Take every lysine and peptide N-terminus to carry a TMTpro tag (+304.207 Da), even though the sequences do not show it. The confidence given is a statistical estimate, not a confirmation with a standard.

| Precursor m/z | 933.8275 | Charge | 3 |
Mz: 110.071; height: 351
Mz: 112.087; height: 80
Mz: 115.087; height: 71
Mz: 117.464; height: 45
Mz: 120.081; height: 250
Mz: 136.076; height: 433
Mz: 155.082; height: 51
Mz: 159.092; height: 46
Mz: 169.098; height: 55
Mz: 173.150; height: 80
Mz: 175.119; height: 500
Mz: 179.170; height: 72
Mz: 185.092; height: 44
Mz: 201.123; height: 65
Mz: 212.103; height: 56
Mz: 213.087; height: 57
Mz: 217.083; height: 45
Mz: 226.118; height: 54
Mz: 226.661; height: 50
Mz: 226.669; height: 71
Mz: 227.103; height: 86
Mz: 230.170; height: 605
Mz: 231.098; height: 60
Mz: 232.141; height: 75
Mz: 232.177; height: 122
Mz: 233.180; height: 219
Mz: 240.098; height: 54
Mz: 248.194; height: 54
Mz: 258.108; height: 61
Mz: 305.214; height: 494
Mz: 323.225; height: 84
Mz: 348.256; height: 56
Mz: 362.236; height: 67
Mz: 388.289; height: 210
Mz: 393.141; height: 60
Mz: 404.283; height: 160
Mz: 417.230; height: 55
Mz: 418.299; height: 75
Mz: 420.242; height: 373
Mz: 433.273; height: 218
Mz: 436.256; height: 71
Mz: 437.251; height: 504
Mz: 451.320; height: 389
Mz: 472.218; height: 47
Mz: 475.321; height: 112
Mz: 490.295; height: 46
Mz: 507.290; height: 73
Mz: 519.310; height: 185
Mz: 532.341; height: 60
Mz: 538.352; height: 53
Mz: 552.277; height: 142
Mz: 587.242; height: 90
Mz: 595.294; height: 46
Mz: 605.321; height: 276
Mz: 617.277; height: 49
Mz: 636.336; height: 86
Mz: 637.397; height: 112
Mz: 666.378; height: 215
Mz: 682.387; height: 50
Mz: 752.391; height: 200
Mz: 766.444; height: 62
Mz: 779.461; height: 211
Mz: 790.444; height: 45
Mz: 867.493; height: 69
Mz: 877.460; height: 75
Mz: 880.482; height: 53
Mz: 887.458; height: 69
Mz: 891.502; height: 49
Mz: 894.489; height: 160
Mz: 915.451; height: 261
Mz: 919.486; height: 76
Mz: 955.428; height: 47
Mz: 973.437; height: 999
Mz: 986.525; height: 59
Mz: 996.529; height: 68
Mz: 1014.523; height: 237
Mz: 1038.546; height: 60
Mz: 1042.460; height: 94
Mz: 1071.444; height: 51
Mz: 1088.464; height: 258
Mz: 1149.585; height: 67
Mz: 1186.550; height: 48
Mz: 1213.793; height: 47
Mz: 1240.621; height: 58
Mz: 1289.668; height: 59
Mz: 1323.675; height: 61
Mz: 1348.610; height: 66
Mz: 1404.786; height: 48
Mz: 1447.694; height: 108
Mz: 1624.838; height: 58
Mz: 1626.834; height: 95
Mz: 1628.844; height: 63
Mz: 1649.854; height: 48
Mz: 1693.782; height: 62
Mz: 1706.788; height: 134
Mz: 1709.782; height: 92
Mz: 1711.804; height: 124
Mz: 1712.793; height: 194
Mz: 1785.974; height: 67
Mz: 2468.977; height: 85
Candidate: QGDFYVPEMKETEWK (99%)
Modified residues: only the fixed ones | Formula: C110[13C]21H198N22[15N]6O36S | Calculated monoisotopic mass: 2798.4771 Da | Mass error: -5.9 ppm | Cleavages seen: 12 of 14 | Protein: Testis-expressed protein 264 (TEX264, Q9Y6I9) | Position in protein: 187-201 | Taxon: Homo sapiens
Explained peaks: 120.081 imm(F), 136.076 imm(Y), 159.092 imm(W), 305.214 tag ion, 433.273 b1, 451.320 y1, 490.295 b2, 605.321 b3, 637.397 y2, 752.391 b4, 766.444 y3, 790.444 int PEMK, 867.493 y4, 887.458 a5, 915.451 b5, 919.486 int PEMKE, 986.525 a6, 996.529 y5, 1014.523 b6, 1240.621 b8, 1785.974 y9

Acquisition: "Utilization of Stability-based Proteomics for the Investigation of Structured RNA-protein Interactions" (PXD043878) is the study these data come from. Sample: Homo sapiens. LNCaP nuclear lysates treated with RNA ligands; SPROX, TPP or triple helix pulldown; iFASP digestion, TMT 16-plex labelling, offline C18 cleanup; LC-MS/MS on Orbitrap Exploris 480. Sample details: strain: LNCaP; material: nuclear lysate. Proteolysis was carried out with trypsin. MS2 spectra: HCD, acquired on Orbitrap Exploris 480.